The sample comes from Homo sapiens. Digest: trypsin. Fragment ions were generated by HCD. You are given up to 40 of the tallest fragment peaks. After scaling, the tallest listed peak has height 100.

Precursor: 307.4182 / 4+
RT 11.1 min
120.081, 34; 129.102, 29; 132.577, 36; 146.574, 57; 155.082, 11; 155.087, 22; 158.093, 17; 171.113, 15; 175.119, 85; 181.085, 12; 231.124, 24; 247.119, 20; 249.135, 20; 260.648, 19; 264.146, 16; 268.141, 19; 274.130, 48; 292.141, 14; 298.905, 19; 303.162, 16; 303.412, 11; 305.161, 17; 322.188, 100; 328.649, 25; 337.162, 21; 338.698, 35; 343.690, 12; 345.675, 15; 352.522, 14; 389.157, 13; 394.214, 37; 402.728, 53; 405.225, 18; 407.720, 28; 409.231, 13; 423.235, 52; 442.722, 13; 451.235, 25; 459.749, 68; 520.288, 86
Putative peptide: (carb)-KHNQRPTFR [secure, 99%]
PTMs: carbamylation on the N-terminus
Formula: C52H83N21O14
Precursor mass error: +0.7 ppm
Bonds covered: 8 of 8
Protein's organism: Homo sapiens
Fragment matches:
imm F: 120.081
b2-NH3^2: 146.574
b2^2: 155.087
y1-NH3: 158.093
y1: 175.119
y4^2: 260.648
b2-NH3: 292.141
parent-NH3^4: 303.162
parent-NH3^4+i: 303.412
y2-NH3: 305.161
y2: 322.188
y5^2: 338.698
b5-NH3^2: 345.675
y8^3: 352.522
y6-NH3^2: 394.214
y6^2: 402.728
y3-H2O: 405.225
y3: 423.235
y7-NH3^2: 451.235
y7^2: 459.749
y4: 520.288